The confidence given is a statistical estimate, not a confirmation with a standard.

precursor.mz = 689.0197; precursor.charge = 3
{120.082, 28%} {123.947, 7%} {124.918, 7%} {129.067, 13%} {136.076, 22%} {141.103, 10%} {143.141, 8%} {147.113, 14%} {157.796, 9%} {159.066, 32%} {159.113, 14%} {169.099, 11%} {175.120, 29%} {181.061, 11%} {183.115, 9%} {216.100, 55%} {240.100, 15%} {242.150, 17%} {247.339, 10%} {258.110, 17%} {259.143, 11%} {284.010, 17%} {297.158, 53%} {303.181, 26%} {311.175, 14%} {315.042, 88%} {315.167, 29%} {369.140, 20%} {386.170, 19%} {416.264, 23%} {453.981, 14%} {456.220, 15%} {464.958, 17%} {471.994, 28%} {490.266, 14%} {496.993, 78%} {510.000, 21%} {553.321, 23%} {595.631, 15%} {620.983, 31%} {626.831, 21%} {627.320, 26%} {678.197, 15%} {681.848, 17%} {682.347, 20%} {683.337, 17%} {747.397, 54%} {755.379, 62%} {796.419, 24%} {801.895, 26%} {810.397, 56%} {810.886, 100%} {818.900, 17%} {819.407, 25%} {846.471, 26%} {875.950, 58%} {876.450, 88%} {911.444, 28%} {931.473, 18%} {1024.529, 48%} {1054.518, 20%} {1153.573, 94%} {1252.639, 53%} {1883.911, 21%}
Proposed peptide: VSQLQEQVELDQN(deam)HLQR (tentative, 60%); else VSQLQEQVELDQ(deam)NHLQR (tentative, 40%)
Peaks accounted for for the leading candidate: 175.120 (y1 +R), 303.181 (y2 +Q), 416.264 (y3 +L), 553.321 (y4 +H), 796.419 (y6 +QN(deam)), 911.444 (y7 +D), 456.220 (y7²⁺), 1024.529 (y8 +L), 1153.573 (y9 +E), 1252.639 (y10 +V), 626.831 (y10²⁺), 755.379 (y12²⁺ +EQ), 819.407 (y13²⁺ +Q), 875.950 (y14²⁺ +L), 315.167 (b3 +VSQ), 681.848 (y11-H2O²⁺), 682.347 (y11-NH3²⁺), 810.397 (y13-H2O²⁺), 810.886 (y13-NH3²⁺), 931.473 (y15-NH3²⁺), 169.099 (b2-H2O), 297.158 (b3-H2O), 159.113 (a2), 683.337 (prec-NH3³⁺), 216.100 (int SQ), 240.100 (int QE-H2O), 242.150 (int QL), 258.110 (int QE), 386.170 (int QEQ), 876.450 (y14²⁺+i)

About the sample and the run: Organism(s): Homo sapiens. Digestion enzyme: trypsin. The fragments were produced by HCD.